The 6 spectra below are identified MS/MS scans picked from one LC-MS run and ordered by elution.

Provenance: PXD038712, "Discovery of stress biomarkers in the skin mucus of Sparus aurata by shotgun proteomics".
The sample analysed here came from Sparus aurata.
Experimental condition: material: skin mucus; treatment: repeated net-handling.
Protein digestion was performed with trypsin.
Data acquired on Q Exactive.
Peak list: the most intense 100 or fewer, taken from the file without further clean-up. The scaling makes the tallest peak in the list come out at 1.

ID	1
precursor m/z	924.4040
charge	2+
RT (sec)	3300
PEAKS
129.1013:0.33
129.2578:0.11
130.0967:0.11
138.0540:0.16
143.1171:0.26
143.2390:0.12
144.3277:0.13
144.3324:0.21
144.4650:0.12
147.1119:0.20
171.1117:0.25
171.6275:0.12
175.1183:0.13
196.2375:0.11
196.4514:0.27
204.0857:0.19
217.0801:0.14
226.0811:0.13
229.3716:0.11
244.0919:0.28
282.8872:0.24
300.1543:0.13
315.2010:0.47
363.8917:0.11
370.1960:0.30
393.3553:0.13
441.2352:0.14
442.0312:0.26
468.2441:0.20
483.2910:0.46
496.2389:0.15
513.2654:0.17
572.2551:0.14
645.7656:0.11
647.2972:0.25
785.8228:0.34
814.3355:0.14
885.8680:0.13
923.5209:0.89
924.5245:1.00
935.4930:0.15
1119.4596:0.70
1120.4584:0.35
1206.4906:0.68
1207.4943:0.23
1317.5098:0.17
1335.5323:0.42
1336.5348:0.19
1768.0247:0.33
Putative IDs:
- GLENVESPEMDEENQK	probable
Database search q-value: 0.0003
Explained peaks: y1 (147.1119), y5 (647.2972), y9 (1119.4596), y10 (1206.4906), y11 (1335.5323), b2 (171.1117), b3 (300.1543), b5 (513.2654), y1-18 (129.1013), y11-18 (1317.5098), b5-17 (496.2389), a2 (143.1171), y9+i (1120.4584), y10+i (1207.4943), y11+i (1336.5348)

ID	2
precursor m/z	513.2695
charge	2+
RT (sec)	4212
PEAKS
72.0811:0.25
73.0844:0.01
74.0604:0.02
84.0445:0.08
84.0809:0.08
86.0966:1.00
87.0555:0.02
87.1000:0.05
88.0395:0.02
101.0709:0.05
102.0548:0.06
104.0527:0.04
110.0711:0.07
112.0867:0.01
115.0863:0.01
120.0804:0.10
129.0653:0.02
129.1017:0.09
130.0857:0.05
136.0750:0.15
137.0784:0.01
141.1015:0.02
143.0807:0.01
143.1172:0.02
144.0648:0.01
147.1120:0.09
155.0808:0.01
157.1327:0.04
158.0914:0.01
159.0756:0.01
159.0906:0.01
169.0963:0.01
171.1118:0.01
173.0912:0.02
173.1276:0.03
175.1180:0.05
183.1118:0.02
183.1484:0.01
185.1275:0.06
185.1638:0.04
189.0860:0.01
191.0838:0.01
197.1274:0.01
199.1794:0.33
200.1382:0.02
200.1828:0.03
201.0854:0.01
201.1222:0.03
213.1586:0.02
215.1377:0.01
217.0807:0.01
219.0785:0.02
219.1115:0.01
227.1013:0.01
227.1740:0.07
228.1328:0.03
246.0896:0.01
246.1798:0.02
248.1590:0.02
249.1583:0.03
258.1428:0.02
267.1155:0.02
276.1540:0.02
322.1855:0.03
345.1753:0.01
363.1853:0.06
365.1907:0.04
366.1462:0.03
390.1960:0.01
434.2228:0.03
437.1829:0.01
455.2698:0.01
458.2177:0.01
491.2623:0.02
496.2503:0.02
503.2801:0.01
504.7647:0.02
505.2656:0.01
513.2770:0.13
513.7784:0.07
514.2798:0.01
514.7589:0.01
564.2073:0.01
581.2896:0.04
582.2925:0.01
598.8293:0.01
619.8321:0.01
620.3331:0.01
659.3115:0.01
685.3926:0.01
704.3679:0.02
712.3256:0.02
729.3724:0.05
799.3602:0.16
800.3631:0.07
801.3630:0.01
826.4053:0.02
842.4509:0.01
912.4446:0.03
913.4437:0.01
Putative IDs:
- IISMFASEK	secure
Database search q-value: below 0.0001
Explained peaks: y1 (147.1120), y2 (276.1540), y3 (363.1853), y4 (434.2228), y5 (581.2896), y6 (712.3256), y7 (799.3602), y8 (912.4446), b2 (227.1740), y1-18 (129.1017), y1-17 (130.0857), y2-18 (258.1428), y3-18 (345.1753), a2 (199.1794), internal AS (159.0756), internal IS-28 (173.1276), internal IS-18 (183.1118), internal SE-28 (189.0860), internal SM-28 (191.0838), internal IS (201.1222), internal SE (217.0807), internal SM (219.0785), internal FA (219.1115), internal SMF (366.1462), internal SMFA (437.1829), E-18 immonium (84.0445), K-17 immonium (84.0809), L/I immonium (86.0966), E immonium (102.0548), M immonium (104.0527), F immonium (120.0804), L/I immonium+i (87.1000), a2+i (200.1828), y5+i (582.2925), y7+i (800.3631), y7+2i (801.3630), y8+i (913.4437)

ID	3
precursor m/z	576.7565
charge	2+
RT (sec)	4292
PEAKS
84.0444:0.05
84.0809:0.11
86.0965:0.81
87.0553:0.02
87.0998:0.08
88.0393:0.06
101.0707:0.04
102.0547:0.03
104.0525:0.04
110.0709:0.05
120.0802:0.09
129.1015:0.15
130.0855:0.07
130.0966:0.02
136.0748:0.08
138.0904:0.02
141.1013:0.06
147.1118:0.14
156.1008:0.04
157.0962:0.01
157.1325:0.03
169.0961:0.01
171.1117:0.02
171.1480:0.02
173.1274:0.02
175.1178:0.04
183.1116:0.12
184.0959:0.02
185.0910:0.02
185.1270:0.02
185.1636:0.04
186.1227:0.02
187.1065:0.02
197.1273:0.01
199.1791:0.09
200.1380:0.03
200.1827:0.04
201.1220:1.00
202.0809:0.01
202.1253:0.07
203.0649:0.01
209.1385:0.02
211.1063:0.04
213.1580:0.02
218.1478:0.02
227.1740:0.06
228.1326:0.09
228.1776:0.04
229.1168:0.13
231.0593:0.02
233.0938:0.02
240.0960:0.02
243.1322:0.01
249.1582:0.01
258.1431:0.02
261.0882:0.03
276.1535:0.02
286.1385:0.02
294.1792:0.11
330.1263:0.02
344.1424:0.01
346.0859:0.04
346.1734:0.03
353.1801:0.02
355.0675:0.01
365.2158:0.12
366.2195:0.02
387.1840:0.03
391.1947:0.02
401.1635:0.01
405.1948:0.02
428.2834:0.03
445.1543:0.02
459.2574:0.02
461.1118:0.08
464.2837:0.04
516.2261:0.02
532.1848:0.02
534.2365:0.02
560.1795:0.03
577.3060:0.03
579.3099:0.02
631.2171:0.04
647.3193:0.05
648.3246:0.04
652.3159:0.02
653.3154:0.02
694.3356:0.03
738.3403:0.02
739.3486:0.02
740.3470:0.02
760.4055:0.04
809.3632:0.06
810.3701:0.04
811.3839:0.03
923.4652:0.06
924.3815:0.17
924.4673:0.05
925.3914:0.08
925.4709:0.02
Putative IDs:
- DLDDDDVAFK	secure
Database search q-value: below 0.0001
Explained peaks: y1 (147.1118), y2 (294.1792), y3 (365.2158), y4 (464.2837), y5 (579.3099), y6 (694.3356), y7 (809.3632), y8 (924.3815), b2 (229.1168), b3 (344.1424), y1-18 (129.1015), y1-17 (130.0855), b2-18 (211.1063), a1 (88.0393), a2 (201.1220), internal VA (171.1117), internal DD-28 (203.0649), internal DD (231.0593), internal DVA (286.1385), internal DDV (330.1263), internal DDD (346.0859), internal DDVA (401.1635), internal DDDV (445.1543), internal DDDD (461.1118), K-17 immonium (84.0809), L/I immonium (86.0965), F immonium (120.0802), L/I immonium+i (87.0998), a2+i (202.1253), y3+i (366.2195), y7+i (810.3701), y8+i (925.3914)

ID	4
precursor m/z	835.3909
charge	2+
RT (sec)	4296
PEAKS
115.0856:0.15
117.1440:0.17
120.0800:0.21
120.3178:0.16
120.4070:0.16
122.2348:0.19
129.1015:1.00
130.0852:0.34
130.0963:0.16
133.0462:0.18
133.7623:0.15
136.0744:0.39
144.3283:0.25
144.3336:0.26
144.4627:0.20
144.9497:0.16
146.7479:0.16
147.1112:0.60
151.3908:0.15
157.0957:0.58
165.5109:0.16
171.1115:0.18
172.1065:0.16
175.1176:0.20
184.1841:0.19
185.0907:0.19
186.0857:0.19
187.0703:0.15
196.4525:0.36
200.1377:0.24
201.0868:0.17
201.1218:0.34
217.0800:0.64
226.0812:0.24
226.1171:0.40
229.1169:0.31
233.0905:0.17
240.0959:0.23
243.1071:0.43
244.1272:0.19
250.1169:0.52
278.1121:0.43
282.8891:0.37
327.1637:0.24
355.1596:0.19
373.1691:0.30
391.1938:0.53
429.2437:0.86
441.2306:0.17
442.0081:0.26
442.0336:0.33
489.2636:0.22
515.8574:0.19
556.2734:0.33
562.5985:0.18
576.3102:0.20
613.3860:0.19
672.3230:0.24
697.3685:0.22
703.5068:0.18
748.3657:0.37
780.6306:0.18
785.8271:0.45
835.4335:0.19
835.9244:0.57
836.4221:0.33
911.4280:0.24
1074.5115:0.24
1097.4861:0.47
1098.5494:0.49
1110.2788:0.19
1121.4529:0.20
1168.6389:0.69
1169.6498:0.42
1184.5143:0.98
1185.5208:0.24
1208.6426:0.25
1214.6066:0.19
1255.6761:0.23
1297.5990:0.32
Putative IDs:
- GVSELSGEYC(+57.02)VENVK	secure
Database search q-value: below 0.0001
Explained peaks: y1 (147.1112), y4 (489.2636), y6 (748.3657), y7 (911.4280), y9 (1097.4861), y10 (1184.5143), y11 (1297.5990), b2 (157.0957), b3 (244.1272), b4 (373.1691), y1-17 (130.0852), b3-18 (226.1171), b4-18 (355.1596), a2 (129.1015), Y immonium (136.0744), y10+i (1185.5208)

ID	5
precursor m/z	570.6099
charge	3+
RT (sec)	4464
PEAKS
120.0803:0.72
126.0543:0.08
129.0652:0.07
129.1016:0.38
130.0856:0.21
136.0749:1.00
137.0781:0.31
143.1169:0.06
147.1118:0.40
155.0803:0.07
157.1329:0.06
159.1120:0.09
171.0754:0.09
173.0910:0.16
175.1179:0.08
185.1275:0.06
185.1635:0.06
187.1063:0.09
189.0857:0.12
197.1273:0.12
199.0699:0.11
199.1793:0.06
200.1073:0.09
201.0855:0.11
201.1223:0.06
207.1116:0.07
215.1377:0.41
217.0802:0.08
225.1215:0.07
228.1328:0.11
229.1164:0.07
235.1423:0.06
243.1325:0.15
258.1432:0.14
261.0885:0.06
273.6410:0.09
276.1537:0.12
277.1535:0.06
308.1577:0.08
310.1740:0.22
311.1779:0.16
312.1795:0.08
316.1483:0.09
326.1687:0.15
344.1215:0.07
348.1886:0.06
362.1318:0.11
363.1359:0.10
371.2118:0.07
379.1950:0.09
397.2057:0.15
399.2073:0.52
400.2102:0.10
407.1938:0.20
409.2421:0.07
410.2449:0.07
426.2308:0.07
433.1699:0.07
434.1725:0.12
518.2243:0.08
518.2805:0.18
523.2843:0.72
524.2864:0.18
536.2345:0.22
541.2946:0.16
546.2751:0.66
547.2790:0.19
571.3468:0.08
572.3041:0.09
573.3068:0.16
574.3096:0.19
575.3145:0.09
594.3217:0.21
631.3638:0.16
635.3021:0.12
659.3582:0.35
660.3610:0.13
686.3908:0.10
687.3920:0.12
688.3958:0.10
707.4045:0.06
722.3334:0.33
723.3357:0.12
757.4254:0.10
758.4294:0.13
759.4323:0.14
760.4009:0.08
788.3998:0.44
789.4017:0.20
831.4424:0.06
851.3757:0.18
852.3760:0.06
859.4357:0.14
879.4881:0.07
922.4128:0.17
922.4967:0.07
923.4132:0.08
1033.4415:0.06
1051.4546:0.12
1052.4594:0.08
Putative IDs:
- RNQFLEAESVEMEK	secure
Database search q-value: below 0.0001
Explained peaks: y1 (147.1118), y2 (276.1537), y3 (407.1938), y4 (536.2345), y5 (635.3021), y6 (722.3334), y7 (851.3757), y8 (922.4128), y9 (1051.4546), b3 (399.2073), b3^2 (200.1073), b4 (546.2751), b4^2 (273.6410), b5 (659.3582), b6 (788.3998), b7 (859.4357), y1-18 (129.1016), y1-17 (130.0856), y2-18 (258.1432), y4-18 (518.2243), y9-18 (1033.4415), a3 (371.2118), a4 (518.2805), a5 (631.3638), a6 (760.4009), a7 (831.4424), internal ESV (316.1483), F immonium (120.0803), b3+i (400.2102), b4+i (547.2790), b5+i (660.3610), y6+i (723.3357), b6+i (789.4017), y7+i (852.3760), y8+i (923.4132), y9+i (1052.4594)

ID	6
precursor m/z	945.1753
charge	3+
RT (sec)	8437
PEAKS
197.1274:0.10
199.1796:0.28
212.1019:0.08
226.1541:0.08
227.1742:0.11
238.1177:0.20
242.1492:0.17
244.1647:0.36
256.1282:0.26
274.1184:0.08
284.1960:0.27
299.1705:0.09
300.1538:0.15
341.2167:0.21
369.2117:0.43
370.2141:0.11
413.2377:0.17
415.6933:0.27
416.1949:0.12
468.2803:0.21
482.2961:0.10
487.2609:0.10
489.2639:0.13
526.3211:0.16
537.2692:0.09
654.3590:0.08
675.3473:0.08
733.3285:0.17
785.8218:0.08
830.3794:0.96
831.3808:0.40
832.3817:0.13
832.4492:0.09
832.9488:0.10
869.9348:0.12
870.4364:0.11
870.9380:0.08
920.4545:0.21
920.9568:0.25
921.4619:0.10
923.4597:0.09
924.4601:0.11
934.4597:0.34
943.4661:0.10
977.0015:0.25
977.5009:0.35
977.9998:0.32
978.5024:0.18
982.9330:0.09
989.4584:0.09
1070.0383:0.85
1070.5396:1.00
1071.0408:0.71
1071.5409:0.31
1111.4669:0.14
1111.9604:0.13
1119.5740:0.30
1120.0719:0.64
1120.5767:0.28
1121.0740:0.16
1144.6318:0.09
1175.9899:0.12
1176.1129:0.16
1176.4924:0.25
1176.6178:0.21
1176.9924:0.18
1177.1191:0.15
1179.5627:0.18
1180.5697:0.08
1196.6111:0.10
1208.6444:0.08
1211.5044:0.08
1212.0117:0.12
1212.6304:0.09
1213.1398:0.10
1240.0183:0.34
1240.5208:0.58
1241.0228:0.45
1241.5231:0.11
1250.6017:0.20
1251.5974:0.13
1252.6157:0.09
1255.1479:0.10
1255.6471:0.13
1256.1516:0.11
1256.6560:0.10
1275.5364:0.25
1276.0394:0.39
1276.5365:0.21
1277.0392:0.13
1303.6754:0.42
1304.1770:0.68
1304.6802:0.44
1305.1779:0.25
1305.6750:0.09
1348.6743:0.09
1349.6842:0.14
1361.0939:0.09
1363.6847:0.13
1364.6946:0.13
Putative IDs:
- LLPSALVWITSRPAAANQIPPSC(+57.02)VDR with an M+1 precursor	probable
Explained peaks: y6 (733.3285), y7 (830.3794), y7^2 (415.6933), y8 (943.4661), y16^2 (869.9348), y17^2 (920.4545), y18^2 (977.0015), y19^2 (1070.0383), y20^2 (1119.5740), y21^2 (1176.1129), y23^2 (1255.1479), y24^2 (1303.6754), b2 (227.1742), b5 (482.2961), a2 (199.1796), internal PSA-18 (238.1177), internal PSA (256.1282), internal ALV (284.1960), internal LPSA (369.2117), internal PSALV (468.2803), internal PSALVW (654.3590), internal LPSA+i (370.2141), y7^2+i (416.1949), y7+i (831.3808), y7+2i (832.3817), y16^2+i (870.4364), y16^2+2i (870.9380), y17^2+i (920.9568), y17^2+2i (921.4619), y18^2+i (977.5009), y18^2+2i (977.9998), y18^2+3i (978.5024), y19^2+i (1070.5396), y19^2+2i (1071.0408), y19^2+3i (1071.5409), y20^2+i (1120.0719), y20^2+2i (1120.5767), y20^2+3i (1121.0740), y21^2+i (1176.6178), y21^2+2i (1177.1191), y23^2+i (1255.6471), y23^2+2i (1256.1516), y23^2+3i (1256.6560), y24^2+i (1304.1770), y24^2+2i (1304.6802), y24^2+3i (1305.1779)